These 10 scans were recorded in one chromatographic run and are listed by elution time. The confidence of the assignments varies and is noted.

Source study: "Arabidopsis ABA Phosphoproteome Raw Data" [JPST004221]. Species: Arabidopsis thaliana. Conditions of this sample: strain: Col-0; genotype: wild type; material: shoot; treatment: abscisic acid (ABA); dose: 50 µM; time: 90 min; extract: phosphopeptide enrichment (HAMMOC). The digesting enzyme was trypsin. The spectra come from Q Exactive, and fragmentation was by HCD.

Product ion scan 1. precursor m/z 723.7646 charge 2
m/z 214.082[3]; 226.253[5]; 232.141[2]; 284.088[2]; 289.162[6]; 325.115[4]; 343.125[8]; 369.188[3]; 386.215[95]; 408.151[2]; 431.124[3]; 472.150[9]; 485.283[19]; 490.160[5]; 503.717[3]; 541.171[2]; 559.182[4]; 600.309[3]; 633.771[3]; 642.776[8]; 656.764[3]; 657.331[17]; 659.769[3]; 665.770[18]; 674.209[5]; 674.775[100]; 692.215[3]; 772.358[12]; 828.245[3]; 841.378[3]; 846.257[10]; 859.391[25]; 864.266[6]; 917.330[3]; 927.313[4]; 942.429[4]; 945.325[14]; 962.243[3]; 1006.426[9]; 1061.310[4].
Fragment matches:
| m/z | ion |
|---|---|
| 232.141 | y2 |
| 289.162 | y3 |
| 386.215 | y4 |
| 485.283 | y5 |
| 600.309 | y6 |
| 657.331 | y7 |
| 772.358 | y8 |
| 859.391 | y9 |
| 1006.426 | y10 |
| 503.717 | y10++ |
| 962.243 | b9 |
| 1061.310 | b10 |
| 369.188 | y4-NH3 |
| 841.378 | y9-H2O |
| 942.429 | y10-CH4SO |
| 214.082 | b3-H3PO4 |
| 343.125 | b4-H3PO4 |
| 490.160 | b5-H3PO4 |
| 692.215 | b7-H3PO4 |
| 864.266 | b9-H3PO4 |
| 674.775 | parent-H3PO4++ |
Matches:
1. SS(+79.97)GEM(+15.99)SDGDVPGGR, probability 0.50
2. S(+79.97)SGEM(+15.99)SDGDVPGGR, probability 0.45
Same sequence; the site is what is uncertain.

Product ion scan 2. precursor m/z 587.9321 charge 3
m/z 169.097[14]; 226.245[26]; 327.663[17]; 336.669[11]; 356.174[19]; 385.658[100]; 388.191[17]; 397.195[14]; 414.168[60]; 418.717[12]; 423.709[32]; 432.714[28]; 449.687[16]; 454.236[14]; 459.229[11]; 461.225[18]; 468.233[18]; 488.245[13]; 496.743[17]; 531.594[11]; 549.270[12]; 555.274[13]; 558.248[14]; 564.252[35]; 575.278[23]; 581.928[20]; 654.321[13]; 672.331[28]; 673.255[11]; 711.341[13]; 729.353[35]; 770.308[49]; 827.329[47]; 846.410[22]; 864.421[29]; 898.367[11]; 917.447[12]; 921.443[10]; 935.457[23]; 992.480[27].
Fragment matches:
| m/z | ion |
|---|---|
| 673.255 | y6 |
| 770.308 | y7 |
| 385.658 | y7++ |
| 827.329 | y8 |
| 414.168 | y8++ |
| 898.367 | y9 |
| 449.687 | y9++ |
| 564.252 | y17+++ |
| 169.097 | b2 |
| 864.421 | b9 |
| 432.714 | b9++ |
| 935.457 | b10 |
| 468.233 | b10++ |
| 992.480 | b11 |
| 496.743 | b11++ |
| 488.245 | y5-H3PO4 |
| 575.278 | y6-H3PO4 |
| 672.331 | y7-H3PO4 |
| 336.669 | y7-H3PO4++ |
| 729.353 | y8-H3PO4 |
| 846.410 | b9-H2O |
| 423.709 | b9-H2O++ |
| 917.447 | b10-H2O |
| 459.229 | b10-H2O++ |
| 555.274 | parent-H3PO4+++ |
| 581.928 | parent-H2O+++ |
Matches:
1. APELHTGGTAGPSSNS(+79.97)AK, probability 0.50
2. APELHTGGTAGPSS(+79.97)NSAK, probability 0.35
3. something unlisted, probability 0.15
Same sequence; the site is what is uncertain.

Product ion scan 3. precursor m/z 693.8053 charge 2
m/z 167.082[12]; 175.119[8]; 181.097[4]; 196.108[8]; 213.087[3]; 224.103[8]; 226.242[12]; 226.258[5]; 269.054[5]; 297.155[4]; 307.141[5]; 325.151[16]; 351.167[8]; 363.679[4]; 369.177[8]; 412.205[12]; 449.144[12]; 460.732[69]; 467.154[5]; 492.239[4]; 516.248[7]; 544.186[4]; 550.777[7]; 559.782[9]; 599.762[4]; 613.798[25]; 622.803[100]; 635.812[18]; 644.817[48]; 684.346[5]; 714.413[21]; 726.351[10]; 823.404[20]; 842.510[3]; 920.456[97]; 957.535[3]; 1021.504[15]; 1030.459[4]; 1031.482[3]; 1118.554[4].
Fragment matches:
| m/z | ion |
|---|---|
| 175.119 | y1 |
| 492.239 | y3 |
| 726.351 | y5 |
| 363.679 | y5++ |
| 823.404 | y6 |
| 412.205 | y6++ |
| 920.456 | y7 |
| 460.732 | y7++ |
| 1021.504 | y8 |
| 1118.554 | y9 |
| 559.782 | y9++ |
| 269.054 | b2 |
| 467.154 | b4 |
| 550.777 | y9-H2O++ |
| 369.177 | b4-H3PO4 |
| 449.144 | b4-H2O |
| 644.817 | parent-H3PO4++ |
Matches:
1. TS(+79.97)PTPPPHWMR, probability 0.80
2. T(+79.97)SPTPPPHWMR, probability 0.20
Same sequence; the site is what is uncertain.

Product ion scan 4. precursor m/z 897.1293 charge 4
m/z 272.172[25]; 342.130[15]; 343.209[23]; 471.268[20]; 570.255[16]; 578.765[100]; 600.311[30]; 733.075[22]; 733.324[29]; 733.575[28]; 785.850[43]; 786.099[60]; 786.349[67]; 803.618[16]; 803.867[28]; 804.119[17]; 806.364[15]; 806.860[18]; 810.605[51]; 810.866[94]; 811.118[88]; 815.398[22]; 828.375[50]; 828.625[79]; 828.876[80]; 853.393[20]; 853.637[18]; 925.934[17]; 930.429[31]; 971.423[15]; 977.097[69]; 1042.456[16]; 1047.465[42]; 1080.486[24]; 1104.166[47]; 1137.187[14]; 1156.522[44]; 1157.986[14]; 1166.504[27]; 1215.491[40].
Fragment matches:
| m/z | ion |
|---|---|
| 272.172 | y2 |
| 343.209 | y3 |
| 471.268 | y4 |
| 600.311 | y5 |
| 815.398 | y7 |
| 930.429 | y8 |
| 1156.522 | y10 |
| 578.765 | y10++ |
| 1157.986 | b20++ |
| 1215.491 | b21++ |
| 570.255 | y10-NH3++ |
| 1166.504 | b21-H3PO4++ |
| 342.130 | int(DPE) |
Matches:
1. KKPDKDVDDLS(+79.97)QSS(+79.97)PVDDNADPEDSQEQAPR, probability 0.45
2. KKPDKDVDDLSQS(+79.97)S(+79.97)PVDDNADPEDSQEQAPR, probability 0.35
3. KKPDKDVDDLS(+79.97)QS(+79.97)SPVDDNADPEDSQEQAPR, probability 0.10
Same sequence; the site is what is uncertain.

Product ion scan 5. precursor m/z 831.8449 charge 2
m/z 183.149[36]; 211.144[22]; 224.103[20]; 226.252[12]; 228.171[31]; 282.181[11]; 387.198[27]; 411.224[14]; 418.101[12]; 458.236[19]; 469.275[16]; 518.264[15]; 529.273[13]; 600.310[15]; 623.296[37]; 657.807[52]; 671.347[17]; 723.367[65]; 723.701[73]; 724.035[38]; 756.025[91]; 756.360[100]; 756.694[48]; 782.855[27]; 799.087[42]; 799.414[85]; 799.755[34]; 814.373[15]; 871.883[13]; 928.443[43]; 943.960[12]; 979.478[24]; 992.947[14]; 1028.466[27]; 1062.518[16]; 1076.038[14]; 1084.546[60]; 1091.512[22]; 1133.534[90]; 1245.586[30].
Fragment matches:
| m/z | ion |
|---|---|
| 387.198 | y3 |
| 458.236 | y4 |
| 529.273 | y5 |
| 600.310 | y6 |
| 671.347 | y7 |
| 928.443 | y10 |
| 1091.512 | y11 |
| 1245.586 | y13 |
| 623.296 | y13++ |
| 418.101 | b3 |
| 657.807 | y14-H3PO4++ |
| 782.855 | parent-H3PO4++ |
Matches:
1. SYS(+79.97)PGYEGAAAAAPDR, probability 0.90
2. S(+79.97)YSPGYEGAAAAAPDR, probability 0.05
Same sequence; the site is what is uncertain.
Modifications: phosphorylation on S3
Precursor mass error: +1.8 ppm
Intensity explained: 23%

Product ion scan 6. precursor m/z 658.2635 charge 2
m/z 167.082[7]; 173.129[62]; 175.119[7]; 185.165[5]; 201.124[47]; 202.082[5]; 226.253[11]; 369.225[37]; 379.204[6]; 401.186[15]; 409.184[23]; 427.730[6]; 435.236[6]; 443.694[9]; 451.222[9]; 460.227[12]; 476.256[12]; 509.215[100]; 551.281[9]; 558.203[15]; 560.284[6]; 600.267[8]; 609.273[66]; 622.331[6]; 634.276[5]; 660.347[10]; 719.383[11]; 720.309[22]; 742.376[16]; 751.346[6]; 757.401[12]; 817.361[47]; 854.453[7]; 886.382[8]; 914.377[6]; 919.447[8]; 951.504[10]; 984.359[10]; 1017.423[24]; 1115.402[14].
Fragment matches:
| m/z | ion |
|---|---|
| 175.119 | y1 |
| 369.225 | y3 |
| 720.309 | y6 |
| 817.361 | y7 |
| 409.184 | y7++ |
| 984.359 | y8 |
| 1115.402 | y9 |
| 558.203 | y9++ |
| 201.124 | b2 |
| 622.331 | y6-H3PO4 |
| 719.383 | y7-H3PO4 |
| 886.382 | y8-H3PO4 |
| 443.694 | y8-H3PO4++ |
| 1017.423 | y9-H3PO4 |
| 509.215 | y9-H3PO4++ |
| 401.186 | b4-H3PO4 |
| 173.129 | a2 |
| 609.273 | parent-H3PO4++ |
Matches:
1. TVMS(+79.97)PPSS(+79.97)PPR, probability 0.85
2. TVMS(+79.97)PPS(+79.97)SPPR, probability 0.10
Same sequence; the site is what is uncertain.
Modifications: phosphorylation on S4 and phosphorylation on S8
Precursor mass error: +3.3 ppm
Intensity explained: 74%

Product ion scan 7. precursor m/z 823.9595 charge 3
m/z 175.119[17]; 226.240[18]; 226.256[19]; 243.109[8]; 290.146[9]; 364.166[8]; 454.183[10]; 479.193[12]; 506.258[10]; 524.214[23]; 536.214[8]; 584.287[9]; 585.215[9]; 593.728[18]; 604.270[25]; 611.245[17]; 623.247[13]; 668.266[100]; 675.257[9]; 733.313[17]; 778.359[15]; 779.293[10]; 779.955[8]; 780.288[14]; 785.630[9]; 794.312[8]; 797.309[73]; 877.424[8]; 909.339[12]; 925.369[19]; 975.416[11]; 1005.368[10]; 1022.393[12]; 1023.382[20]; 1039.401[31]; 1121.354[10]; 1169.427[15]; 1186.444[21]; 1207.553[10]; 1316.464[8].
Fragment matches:
| m/z | ion |
|---|---|
| 175.119 | y1 |
| 290.146 | y2 |
| 524.214 | y4 |
| 611.245 | y5 |
| 668.266 | y6 |
| 797.309 | y7 |
| 925.369 | y8 |
| 1039.401 | y9 |
| 1186.444 | y10 |
| 593.728 | y10++ |
| 675.257 | y11++ |
| 1121.354 | b10 |
| 604.270 | y6-CH4SO |
| 733.313 | y7-CH4SO |
| 779.293 | y7-H2O |
| 780.288 | y7-NH3 |
| 454.183 | y8-H2O++ |
| 975.416 | y9-CH4SO |
| 1022.393 | y9-NH3 |
| 1169.427 | y10-NH3 |
| 585.215 | y10-NH3++ |
| 364.166 | b3-H3PO4 |
| 479.193 | b4-H3PO4 |
| 536.214 | b5-H3PO4 |
| 623.247 | b6-H3PO4 |
| 794.312 | b8-H3PO4 |
| 909.339 | b9-H3PO4 |
| 1023.382 | b10-H3PO4 |
| 243.109 | int(NQ) |
Matches:
1. FS(+79.97)FDGSGNDNYM(+15.99)NQEGSSM(+15.99)DR, probability 0.90
2. FSFDGS(+79.97)GNDNYM(+15.99)NQEGSSM(+15.99)DR, probability 0.05
Same sequence; the site is what is uncertain.
Modifications: phosphorylation on S2, oxidation on M12 and oxidation on M19
Precursor mass error: +1.8 ppm
Intensity explained: 82%
Source protein: Sucrose-phosphate synthase 1 (SPS1, Q94BT0)

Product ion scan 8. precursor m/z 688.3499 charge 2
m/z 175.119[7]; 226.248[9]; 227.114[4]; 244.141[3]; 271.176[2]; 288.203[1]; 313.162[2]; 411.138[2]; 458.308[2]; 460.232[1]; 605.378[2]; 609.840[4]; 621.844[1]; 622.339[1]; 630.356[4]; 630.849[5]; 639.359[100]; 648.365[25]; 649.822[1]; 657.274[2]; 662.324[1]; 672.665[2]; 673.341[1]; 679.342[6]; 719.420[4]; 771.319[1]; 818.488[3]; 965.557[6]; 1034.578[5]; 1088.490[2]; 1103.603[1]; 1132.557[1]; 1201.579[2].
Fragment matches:
| m/z | ion |
|---|---|
| 175.119 | y1 |
| 288.203 | y2 |
| 458.308 | y4 |
| 605.378 | y5 |
| 719.420 | y6 |
| 818.488 | y7 |
| 965.557 | y8 |
| 1132.557 | y9 |
| 244.141 | b2 |
| 411.138 | b3 |
| 657.274 | b5 |
| 771.319 | b6 |
| 1088.490 | b9 |
| 1201.579 | b10 |
| 271.176 | y2-NH3 |
| 1034.578 | y9-H3PO4 |
| 227.114 | b2-NH3 |
| 313.162 | b3-H3PO4 |
| 460.232 | b4-H3PO4 |
| 673.341 | b6-H3PO4 |
| 1103.603 | b10-H3PO4 |
| 639.359 | parent-H3PO4++ |
| 679.342 | parent-H2O++ |
Matches:
1. SRS(+79.97)FVNFGLIR, probability 0.99
Modifications: phosphorylation on S3
Precursor mass error: +3.1 ppm
Intensity explained: 75%

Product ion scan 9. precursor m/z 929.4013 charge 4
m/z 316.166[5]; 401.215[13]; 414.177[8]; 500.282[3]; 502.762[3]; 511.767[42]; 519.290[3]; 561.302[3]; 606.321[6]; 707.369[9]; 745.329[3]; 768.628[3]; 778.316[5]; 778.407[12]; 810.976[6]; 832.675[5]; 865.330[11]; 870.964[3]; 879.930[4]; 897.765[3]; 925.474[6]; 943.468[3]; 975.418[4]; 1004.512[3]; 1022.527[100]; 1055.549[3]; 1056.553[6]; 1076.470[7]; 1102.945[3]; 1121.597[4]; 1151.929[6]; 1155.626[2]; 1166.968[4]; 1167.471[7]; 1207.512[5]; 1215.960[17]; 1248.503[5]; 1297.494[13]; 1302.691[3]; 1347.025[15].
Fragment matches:
| m/z | ion |
|---|---|
| 519.290 | y5 |
| 606.321 | y6 |
| 707.369 | y7 |
| 778.407 | y8 |
| 925.474 | y9 |
| 1022.527 | y10 |
| 511.767 | y10++ |
| 1121.597 | y11 |
| 561.302 | y11++ |
| 414.177 | b3 |
| 745.329 | b6 |
| 975.418 | b8 |
| 1076.470 | b9 |
| 1207.512 | b10 |
| 778.316 | b14++ |
| 1151.929 | b22++ |
| 1215.960 | b23++ |
| 810.976 | b23+++ |
| 1297.494 | b24++ |
| 865.330 | b24+++ |
| 1347.025 | b25++ |
| 1004.512 | y10-H2O |
| 502.762 | y10-H2O++ |
| 1102.945 | b22-H3PO4++ |
| 1166.968 | b23-H3PO4++ |
| 1248.503 | b24-H3PO4++ |
| 316.166 | int(PFA) |
| 1167.471 | b23-H3PO4++ 13C |
Matches:
1. (+42.01)-AYHPAYTETMSM(+15.99)GGGSS(+79.97)HGGGQQYVPFATSSGSLR, probability 0.40
2. (+42.01)-AYHPAYTETMSM(+15.99)GGGS(+79.97)SHGGGQQYVPFATSSGSLR, probability 0.35
3. (+42.01)-AYHPAYTETMS(+79.97)M(+15.99)GGGSSHGGGQQYVPFATSSGSLR, probability 0.10
4. something unlisted, probability 0.15
Same sequence; the site is what is uncertain.

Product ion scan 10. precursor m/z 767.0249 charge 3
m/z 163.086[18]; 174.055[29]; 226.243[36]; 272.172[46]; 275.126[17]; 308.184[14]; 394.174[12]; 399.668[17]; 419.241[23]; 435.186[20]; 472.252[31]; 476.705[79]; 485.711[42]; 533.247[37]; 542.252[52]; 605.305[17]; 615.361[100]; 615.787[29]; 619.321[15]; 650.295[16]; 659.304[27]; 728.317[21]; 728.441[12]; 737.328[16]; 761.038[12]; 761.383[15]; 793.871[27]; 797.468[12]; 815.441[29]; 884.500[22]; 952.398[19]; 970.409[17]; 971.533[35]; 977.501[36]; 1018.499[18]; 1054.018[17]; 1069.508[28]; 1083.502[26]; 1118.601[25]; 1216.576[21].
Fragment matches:
| m/z | ion |
|---|---|
| 272.172 | y2 |
| 419.241 | y3 |
| 615.361 | y5 |
| 308.184 | y5++ |
| 728.441 | y6 |
| 1069.508 | y9 |
| 1216.576 | y10 |
| 275.126 | b2 |
| 399.668 | b7++ |
| 435.186 | b8++ |
| 970.409 | b9 |
| 485.711 | b9++ |
| 1083.502 | b10 |
| 542.252 | b10++ |
| 615.787 | b11++ |
| 659.304 | b12++ |
| 797.468 | y7-H3PO4 |
| 884.500 | y8-H3PO4 |
| 971.533 | y9-H3PO4 |
| 1118.601 | y10-H3PO4 |
| 394.174 | b3-H2O |
| 952.398 | b9-H2O |
| 476.705 | b9-H2O++ |
| 533.247 | b10-H2O++ |
| 650.295 | b12-H2O++ |
| 737.328 | b14-H3PO4++ |
| 793.871 | b15-H3PO4++ |
Matches:
1. HHHPSSDATLFSSS(+79.97)LPVFPR, probability 0.95
Modifications: phosphorylation on S14
Precursor mass error: -2.4 ppm
Intensity explained: 73%